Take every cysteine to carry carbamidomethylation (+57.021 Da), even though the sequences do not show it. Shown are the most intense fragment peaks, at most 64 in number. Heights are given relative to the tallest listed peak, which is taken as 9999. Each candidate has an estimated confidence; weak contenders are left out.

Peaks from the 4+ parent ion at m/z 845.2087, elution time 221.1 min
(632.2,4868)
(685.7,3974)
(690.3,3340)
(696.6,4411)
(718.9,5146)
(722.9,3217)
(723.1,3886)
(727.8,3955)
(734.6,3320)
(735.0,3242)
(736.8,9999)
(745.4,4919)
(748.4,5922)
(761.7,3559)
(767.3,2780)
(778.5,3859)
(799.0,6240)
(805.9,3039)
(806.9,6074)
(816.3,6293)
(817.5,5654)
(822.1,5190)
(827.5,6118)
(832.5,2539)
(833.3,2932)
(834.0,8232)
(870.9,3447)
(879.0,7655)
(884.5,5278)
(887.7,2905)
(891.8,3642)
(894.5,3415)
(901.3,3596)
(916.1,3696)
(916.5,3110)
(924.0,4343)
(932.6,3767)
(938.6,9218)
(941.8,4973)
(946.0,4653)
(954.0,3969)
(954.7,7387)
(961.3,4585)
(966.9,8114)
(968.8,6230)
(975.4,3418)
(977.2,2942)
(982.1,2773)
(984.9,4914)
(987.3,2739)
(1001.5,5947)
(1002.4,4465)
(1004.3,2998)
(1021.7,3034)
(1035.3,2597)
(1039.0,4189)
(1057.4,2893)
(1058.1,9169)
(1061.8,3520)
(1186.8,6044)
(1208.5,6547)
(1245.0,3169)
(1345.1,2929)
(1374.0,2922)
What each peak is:
632.2	y5
745.4	y6
816.3	y7
718.9	b14^2
832.5	b16^2
1374.0	b26^2
767.3	b15-H2O^2 or b15-NH3^2
Peptide: VGTLPSHLAALM[Oxidation]QTNINVQTLLTEAILTENR
Reliability: strong
Elemental formula: C146H249N41O48S | Monoisotopic mass: 3376.8024 Da | Share of listed intensity explained: 10% | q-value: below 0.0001 | From protein: Alpha-galactosidase (melA, P06720) | Taxon: Escherichia coli

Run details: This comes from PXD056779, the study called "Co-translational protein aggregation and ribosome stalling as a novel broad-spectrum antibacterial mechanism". This sample is of Escherichia coli origin. Sample details: material: cells. Protein digestion was performed with trypsin. The instrument in this experiment was LTQ Orbitrap Elite. MS2 resolution: low (0.5 m/z tolerance).